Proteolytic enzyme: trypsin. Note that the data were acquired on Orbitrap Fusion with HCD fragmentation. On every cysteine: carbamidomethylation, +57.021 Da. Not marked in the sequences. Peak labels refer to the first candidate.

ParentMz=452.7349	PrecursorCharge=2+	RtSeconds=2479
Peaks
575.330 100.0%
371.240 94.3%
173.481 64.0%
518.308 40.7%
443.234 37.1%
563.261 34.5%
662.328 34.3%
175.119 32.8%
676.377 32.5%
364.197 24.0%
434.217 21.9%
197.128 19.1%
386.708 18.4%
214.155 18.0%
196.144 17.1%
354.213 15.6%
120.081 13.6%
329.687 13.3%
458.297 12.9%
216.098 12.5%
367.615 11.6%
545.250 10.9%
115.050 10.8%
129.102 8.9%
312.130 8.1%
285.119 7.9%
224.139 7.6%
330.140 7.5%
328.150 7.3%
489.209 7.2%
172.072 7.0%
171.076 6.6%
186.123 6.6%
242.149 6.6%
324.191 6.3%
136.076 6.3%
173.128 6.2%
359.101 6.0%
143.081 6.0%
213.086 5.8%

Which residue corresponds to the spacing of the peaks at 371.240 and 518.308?
Observed difference: 147.068. Matching residue: phenylalanine (F). Residue mass: 147.068.

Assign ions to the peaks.
| m/z | ion |
|---|---|
| 175.119 | y1 +R |
| 371.240 | y3 +PV |
| 518.308 | y4 +F |
| 575.330 | y5 +G |
| 676.377 | y6 +T |
| 115.050 | b2 +GG |
| 330.140 | b4 +NT |
| 354.213 | y3-NH3 |
| 329.687 | y6-H2O 2+ |
| 386.708 | y7-H2O 2+ |
| 312.130 | b4-H2O |
| 172.072 | int GN |
| 197.128 | int PV |
| 216.098 | int NT |
| 120.081 | imm(F) |

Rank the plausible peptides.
{"GGNTGFPVR": "99%"}